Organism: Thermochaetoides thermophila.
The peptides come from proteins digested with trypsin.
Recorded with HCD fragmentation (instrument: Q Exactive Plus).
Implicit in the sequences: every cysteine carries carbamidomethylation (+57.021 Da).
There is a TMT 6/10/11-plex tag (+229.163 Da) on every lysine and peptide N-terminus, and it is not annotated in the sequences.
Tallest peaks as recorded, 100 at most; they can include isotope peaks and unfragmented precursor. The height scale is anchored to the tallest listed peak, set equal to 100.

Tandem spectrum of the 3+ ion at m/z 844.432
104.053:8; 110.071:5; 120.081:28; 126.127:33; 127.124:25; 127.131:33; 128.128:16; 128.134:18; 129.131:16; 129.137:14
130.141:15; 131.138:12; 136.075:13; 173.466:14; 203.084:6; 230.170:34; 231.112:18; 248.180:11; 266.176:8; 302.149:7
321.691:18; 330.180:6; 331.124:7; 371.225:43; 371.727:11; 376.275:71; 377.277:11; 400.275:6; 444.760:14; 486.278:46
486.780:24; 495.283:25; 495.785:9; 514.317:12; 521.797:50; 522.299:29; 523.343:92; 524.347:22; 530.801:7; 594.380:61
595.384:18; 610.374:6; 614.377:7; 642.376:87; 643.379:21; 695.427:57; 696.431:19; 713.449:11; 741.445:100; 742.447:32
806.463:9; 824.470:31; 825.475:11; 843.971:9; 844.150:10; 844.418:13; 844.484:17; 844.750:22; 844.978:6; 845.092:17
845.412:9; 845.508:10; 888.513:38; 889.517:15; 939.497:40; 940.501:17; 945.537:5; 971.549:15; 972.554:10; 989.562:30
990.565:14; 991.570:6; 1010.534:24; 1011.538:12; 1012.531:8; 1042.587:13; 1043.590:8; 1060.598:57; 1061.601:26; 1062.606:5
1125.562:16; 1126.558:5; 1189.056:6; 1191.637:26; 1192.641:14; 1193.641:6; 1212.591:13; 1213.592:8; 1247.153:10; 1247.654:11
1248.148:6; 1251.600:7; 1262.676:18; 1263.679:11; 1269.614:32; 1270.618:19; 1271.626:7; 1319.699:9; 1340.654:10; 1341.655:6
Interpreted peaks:
376.275	y1
523.343	y2
594.380	y3
695.427	y4
824.470	y5
939.497	y6
1010.534	y7
1125.562	y8
1212.591	y9
1269.614	y10
1340.654	y11
400.275	b2
514.317	b3
642.376	b4
741.445	b5
888.513	b6
989.562	b7
1060.598	b8
1191.637	b9
1262.676	b10
1319.699	b11
806.463	y5-H2O
1251.600	y10-H2O
971.549	b7-H2O
1042.587	b8-H2O
614.377	a4
713.449	a5
203.084	internal AM
331.124	internal AGSD
104.053	imm. M
120.081	imm. F
230.170	cleaved tag
126.127	tag reporter
127.124	tag reporter
127.131	tag reporter
128.128	tag reporter
128.134	tag reporter
129.131	tag reporter
129.137	tag reporter
130.141	tag reporter
131.138	tag reporter
377.277	y1 isotope
524.347	y2 isotope
595.384	y3 isotope
643.379	b4 isotope
696.431	y4 isotope
742.447	b5 isotope
825.475	y5 isotope
889.517	b6 isotope
940.501	y6 isotope
972.554	b7-H2O isotope
990.565	b7 isotope
991.570	b7 2nd isotope
1011.538	y7 isotope
1043.590	b8-H2O isotope
1061.601	b8 isotope
1062.606	b8 2nd isotope
1126.558	y8 isotope
1192.641	b9 isotope
1193.641	b9 2nd isotope
1213.592	y9 isotope
1263.679	b10 isotope
1270.618	y10 isotope
1271.626	y10 2nd isotope
1341.655	y11 isotope
Assignment: GLNQVFTAMAGSDAN[+0.9840]ETAFK (high)
Modifications: deamidation on N15
Monoisotopic mass: 2530.2779 Da
Bond coverage: 18 of 19
From protein: 4-aminobutyrate aminotransferase (CTHT_0025770, G0S677)
Residues: 162-181
Order taken from the database: G1-L2